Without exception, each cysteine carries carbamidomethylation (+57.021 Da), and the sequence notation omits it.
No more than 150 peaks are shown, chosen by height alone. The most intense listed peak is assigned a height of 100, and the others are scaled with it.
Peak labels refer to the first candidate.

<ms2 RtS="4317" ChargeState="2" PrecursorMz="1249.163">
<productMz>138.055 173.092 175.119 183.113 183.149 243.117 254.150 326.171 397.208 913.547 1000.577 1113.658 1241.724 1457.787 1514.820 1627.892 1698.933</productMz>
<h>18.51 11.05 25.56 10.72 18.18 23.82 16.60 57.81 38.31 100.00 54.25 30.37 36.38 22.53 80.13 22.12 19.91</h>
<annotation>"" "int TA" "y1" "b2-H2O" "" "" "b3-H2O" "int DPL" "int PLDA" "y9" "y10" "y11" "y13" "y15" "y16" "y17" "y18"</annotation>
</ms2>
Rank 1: VTASDPLDALGSEGALSPGGLTSLLR
Match confidence: 90%
Modified residues: none
Explained intensity: 90%
Backbone bonds with an ion: 9 of 25
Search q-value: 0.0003
From protein: C4a anaphylatoxin (LOC100059239, A0A9L0R7H5)
Protein positions: 980-1005
Observed mass: 2496.311 Da
Order taken from the database: V1-D8, S12-E13, G14-A15, P18-L25

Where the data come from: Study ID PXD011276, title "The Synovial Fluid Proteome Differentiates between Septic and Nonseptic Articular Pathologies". The sample derives from Equus caballus. The peptides result from digestion with trypsin. The mass spectrometer used for acquisition was Q Exactive.